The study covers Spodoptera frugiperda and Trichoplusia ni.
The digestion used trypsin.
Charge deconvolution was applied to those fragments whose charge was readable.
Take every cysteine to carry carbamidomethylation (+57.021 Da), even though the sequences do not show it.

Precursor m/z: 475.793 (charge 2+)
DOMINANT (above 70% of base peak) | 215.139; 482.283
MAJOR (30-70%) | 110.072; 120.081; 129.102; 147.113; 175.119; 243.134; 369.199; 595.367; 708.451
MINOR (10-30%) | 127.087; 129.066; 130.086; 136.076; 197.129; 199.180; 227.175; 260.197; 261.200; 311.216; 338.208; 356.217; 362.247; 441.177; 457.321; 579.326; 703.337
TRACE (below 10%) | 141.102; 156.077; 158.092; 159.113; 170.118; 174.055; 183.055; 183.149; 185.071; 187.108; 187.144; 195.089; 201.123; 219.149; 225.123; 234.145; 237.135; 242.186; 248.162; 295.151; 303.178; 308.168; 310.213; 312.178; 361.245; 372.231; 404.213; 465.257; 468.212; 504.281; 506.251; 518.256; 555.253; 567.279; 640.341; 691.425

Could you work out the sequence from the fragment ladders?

The precursor at m/z 475.793 with charge 2+ has a neutral mass of 949.571 Da.

From the C-terminus, the y series, with water plus one proton (19.018) as its origin:
y1 175.119: +156.101 = R
y2 312.178: +137.059 = H
y3 369.199: +57.021 = G
y4 482.283: +113.084 = L/I
y5 595.367: +113.084 = L/I
y6 708.451: +113.084 = L/I
Gap between the last y ion and the whole peptide (MH+): 242.13 = a gap that may be E + L/I, or K + N (this step gives no order)

From the N-terminus, the b series, with one proton (1.007) as its origin:
b2 243.134: +242.127 = a gap that may be E + L/I, or K + N (this step gives no order)
b3 356.217: +113.083 = L/I

From these steps alone: (242.127 Da)LLLGHR. Each L may be isoleucine.

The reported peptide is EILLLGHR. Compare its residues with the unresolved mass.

EI weighs 242.127, for the gap of 242.127.
Peptide mass: 949.571 Da (calculated).

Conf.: 99%
Identified fragments: Imm-H (110.072) | y1-NH3 (158.092) | y1 (175.119) | internal-GH (195.089) | internal-IL-CO (199.180) | a2 (215.139) | b2-H2O (225.123) | internal-IL (227.175) | b2 (243.134) | y2-NH3 (295.151) | y2 (312.178) | b3-H2O (338.208) | b3 (356.217) | y3 (369.199) | y4-NH3 (465.257) | y4 (482.283) | y5 (595.367) | y6-NH3 (691.425) | y6 (708.451)